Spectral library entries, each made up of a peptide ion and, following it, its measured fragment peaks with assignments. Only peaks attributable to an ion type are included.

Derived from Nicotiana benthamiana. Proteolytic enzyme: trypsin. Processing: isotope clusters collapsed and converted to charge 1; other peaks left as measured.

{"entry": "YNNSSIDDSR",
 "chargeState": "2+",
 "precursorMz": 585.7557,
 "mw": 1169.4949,
 "peak_mz": [112.087,136.076,158.092,175.119,250.118,261.087,262.151,278.113,375.131,377.178,392.155,462.164,492.206,605.289,674.308,692.320,761.349,779.352,875.390,876.370,893.395,990.412,1007.434],
 "RelativeIntensity": [0.043,1.000,0.028,0.163,0.074,0.114,0.405,0.333,0.062,0.115,0.048,0.035,0.162,0.151,0.024,0.457,0.024,0.438,0.027,0.123,0.677,0.072,0.218],
 "label": ["Imm-R-NH3","Imm-Y","y1-NH3","y1","a2","b2-NH3","y2","b2","b3-NH3","y3","b3","b4-NH3","y4","y5","y6-H2O","y6","y7-H2O","y7","y8-H2O","y8-NH3","y8","y9-NH3","y9"]}
Assignment confidence: 99%